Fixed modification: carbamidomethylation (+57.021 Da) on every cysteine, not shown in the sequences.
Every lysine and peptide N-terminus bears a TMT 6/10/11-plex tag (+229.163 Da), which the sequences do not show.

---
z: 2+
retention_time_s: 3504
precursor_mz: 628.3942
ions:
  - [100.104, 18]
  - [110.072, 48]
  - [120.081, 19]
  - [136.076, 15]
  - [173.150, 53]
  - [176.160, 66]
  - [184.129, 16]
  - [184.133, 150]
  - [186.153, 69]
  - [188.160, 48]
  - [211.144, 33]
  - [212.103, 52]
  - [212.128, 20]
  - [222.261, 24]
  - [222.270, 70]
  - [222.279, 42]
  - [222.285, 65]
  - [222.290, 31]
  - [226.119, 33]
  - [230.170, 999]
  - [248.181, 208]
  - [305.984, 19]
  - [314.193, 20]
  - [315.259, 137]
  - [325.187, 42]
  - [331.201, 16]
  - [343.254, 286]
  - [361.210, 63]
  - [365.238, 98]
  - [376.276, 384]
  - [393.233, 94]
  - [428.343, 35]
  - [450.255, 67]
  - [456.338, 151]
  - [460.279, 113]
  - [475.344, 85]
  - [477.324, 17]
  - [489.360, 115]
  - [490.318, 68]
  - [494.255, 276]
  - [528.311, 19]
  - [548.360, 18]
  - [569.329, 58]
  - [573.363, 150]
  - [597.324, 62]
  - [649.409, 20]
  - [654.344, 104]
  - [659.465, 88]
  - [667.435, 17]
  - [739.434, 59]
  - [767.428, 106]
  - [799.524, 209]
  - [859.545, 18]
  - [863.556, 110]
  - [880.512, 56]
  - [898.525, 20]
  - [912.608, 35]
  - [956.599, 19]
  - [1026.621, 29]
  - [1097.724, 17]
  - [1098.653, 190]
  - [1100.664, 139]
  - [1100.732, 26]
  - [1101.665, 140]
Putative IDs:
1) YFGLGLK | likely, 75%
Neutral mass: 1254.774 Da
Fragment annotation: immonium F (120.08); immonium Y (136.08); intact tag (230.17); a1 (365.24); y1 (376.28); b1 (393.23); y2 (489.36); a3 (569.33); b3 (597.32); y4 (659.47); a5 (739.43); b5 (767.43); y6 (863.56); b6 (880.51)

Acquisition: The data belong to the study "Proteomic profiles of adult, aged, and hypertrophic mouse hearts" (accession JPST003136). The sample derives from Mus musculus. Recorded for this sample: strain: C57BL/6J; material: heart left ventricle. The protease used was trypsin. Mass spectrometer Q Exactive, fragmentation HCD.